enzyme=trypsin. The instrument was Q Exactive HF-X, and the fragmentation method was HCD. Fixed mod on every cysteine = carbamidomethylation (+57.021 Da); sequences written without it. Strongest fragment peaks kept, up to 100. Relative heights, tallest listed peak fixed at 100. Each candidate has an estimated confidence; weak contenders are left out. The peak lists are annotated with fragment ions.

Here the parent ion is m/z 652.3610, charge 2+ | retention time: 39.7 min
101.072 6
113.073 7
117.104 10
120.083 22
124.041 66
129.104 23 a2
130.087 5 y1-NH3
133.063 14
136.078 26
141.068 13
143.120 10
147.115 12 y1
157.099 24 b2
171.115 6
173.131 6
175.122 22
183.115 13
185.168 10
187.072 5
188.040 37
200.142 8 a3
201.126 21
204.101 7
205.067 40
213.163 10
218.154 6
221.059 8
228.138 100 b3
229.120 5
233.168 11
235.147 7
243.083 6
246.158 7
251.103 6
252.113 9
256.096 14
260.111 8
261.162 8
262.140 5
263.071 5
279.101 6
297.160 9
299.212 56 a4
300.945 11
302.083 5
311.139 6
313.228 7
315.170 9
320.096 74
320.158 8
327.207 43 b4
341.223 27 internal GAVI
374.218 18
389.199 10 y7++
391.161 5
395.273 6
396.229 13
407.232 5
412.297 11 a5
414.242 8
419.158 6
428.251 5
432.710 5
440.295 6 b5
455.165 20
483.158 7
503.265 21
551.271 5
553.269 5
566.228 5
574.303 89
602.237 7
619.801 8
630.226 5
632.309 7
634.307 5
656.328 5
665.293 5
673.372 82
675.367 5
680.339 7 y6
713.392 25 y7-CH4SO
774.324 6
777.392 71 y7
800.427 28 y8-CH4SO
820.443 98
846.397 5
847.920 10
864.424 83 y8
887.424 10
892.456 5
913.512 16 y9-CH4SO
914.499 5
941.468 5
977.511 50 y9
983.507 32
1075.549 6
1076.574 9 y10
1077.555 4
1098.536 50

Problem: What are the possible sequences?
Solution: VGAVISPGSEM(+15.99)LK 99%

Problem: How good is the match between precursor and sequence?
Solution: The calculated m/z equals 652.3499; accordingly, the error equals +16.9 ppm.